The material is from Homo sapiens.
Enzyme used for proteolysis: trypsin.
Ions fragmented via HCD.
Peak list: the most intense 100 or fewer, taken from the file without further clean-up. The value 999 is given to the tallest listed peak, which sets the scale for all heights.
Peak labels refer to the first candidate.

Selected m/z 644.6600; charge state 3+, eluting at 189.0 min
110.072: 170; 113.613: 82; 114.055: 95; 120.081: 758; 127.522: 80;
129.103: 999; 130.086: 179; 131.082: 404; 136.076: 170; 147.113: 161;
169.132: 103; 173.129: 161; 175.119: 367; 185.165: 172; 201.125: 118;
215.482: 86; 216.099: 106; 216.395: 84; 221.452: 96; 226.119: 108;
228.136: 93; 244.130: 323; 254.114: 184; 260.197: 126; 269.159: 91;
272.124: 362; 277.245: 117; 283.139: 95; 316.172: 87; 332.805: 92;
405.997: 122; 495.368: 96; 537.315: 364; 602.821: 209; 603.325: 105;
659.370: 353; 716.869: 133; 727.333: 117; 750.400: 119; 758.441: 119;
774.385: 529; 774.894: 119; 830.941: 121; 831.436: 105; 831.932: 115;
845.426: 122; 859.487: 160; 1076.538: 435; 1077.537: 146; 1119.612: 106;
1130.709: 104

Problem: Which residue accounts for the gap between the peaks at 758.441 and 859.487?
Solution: Delta = 101.046; match: threonine (T) (residue mass 101.048).

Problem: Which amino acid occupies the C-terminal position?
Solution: R, arginine.

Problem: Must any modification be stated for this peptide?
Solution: Yep: acetylation on the N-terminus and carbamidomethylation on C10.

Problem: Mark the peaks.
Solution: y1 +R (175.119), y5 (659.370), y6 +V (758.441), y7 +T (859.487), y9 +GC[Carbamidomethyl] (1076.538), y10^2 +K (602.821), y12^2 +LD (716.869), y13^2 +D (774.385), y14^2 +L (830.941), b1 +[Acetyl]-A (114.055), b3 +GT (272.124), b3-H2O (254.114), a3 (244.130), y10^2 M+1 (603.325), y14^2 M+1 (831.436), y14^2 M+2 (831.932), y9 M+1 (1077.537)

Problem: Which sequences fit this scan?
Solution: [Acetyl]-AGTLDLDKGC[Carbamidomethyl]TVEELLR, 0.99

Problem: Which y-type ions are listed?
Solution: y1, y5, y6, y7, y9, y10, y12, y13 and y14.

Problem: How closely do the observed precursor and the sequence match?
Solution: The error is -4.6 ppm, given a calculated m/z of 644.6629.